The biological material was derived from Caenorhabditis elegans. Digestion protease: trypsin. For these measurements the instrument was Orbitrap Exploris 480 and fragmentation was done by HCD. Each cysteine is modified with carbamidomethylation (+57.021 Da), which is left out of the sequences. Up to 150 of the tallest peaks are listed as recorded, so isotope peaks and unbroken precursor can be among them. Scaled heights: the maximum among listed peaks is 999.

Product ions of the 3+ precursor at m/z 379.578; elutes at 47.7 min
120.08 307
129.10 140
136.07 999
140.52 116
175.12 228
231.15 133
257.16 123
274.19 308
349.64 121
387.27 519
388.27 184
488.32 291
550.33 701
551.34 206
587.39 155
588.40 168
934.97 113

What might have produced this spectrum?
KLVFVYLVR
Probability: 99%

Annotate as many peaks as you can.
120.08 [F immonium]; 136.07 [Y immonium]; 175.12 [y1]; 257.16 [y2-NH3]; 274.19 [y2]; 387.27 [y3]; 388.27 [y3 13C]; 488.32 [b4]; 550.33 [y4]; 551.34 [y4 13C]; 587.39 [b5]